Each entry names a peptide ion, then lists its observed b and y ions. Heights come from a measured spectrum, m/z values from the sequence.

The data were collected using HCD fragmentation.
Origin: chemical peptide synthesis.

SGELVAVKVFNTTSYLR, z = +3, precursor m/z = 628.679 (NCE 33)
145.061: 354 b_2
175.119: 161 y_1
274.103: 999 b_3
288.203: 64 y_2
387.187: 327 b_4
451.266: 72 y_3
486.256: 62 b_5
538.298: 273 y_4
557.293: 51 b_6
614.838: 404 y_10++
639.346: 266 y_5
656.361: 36 b_7
664.372: 164 y_11++
699.891: 247 y_12++
740.394: 251 y_6
749.425: 242 y_13++
805.967: 110 y_14++
854.437: 402 y_7
883.525: 36 b_9
1001.505: 896 y_8
1100.573: 591 y_9
1228.668: 170 y_10
1327.737: 33 y_11

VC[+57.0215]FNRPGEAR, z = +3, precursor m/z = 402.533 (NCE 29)
175.119: 120 y_1
246.156: 264 y_2
260.106: 51 b_2
265.140: 8 y_5++
343.191: 24 y_6++
400.212: 109 y_7++
432.220: 10 y_4
473.746: 714 y_8++
529.273: 215 y_5
553.762: 999 y_9++

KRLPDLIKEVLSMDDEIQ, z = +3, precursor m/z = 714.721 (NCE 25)
147.076: 602 y_1
260.160: 155 y_2
305.687: 8 b_5++
389.203: 6 y_3
418.771: 11 b_7++
482.819: 10 b_8++
504.230: 5 y_4
547.340: 8 b_9++
596.874: 40 b_10++
610.367: 15 b_5
653.416: 116 b_11++
696.932: 37 b_12++
750.297: 7 y_6
762.453: 51 b_13++
819.966: 61 b_14++
836.535: 14 b_7
837.329: 17 y_7
877.479: 122 b_15++
942.001: 841 b_16++
998.543: 999 b_17++

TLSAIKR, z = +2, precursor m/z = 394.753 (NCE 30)
175.119: 217 y_1
215.139: 166 b_2
244.171: 26 y_4++
287.687: 145 y_5++
303.214: 22 y_2
344.229: 71 y_6++
416.298: 73 y_3
487.335: 100 y_4
574.367: 999 y_5
687.451: 24 y_6

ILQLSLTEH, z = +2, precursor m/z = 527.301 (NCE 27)
156.077: 237 y_1
227.175: 580 b_2
285.119: 107 y_2
293.645: 46 y_5++
355.234: 539 b_3
386.167: 313 y_3
414.217: 241 y_7++
468.318: 62 b_4
470.759: 187 y_8++
499.251: 157 y_4
555.350: 16 b_5
586.283: 767 y_5
699.367: 999 y_6
827.426: 952 y_7
940.510: 276 y_8

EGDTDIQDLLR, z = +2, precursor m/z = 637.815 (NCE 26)
175.119: 205 y_1
187.071: 28 b_2
288.203: 188 y_2
302.098: 57 b_3
322.690: 2 y_5++
379.232: 25 y_6++
401.287: 143 y_3
403.146: 53 b_4
436.745: 9 y_7++
487.269: 52 y_8++
516.314: 443 y_4
518.173: 93 b_5
544.783: 16 y_9++
573.293: 12 y_10++
631.257: 74 b_6
644.373: 999 y_5
757.457: 443 y_6
759.316: 19 b_7
872.484: 408 y_7
874.342: 14 b_8
973.531: 165 y_8
987.427: 11 b_9
1088.558: 63 y_9
1100.511: 9 b_10
1145.580: 22 y_10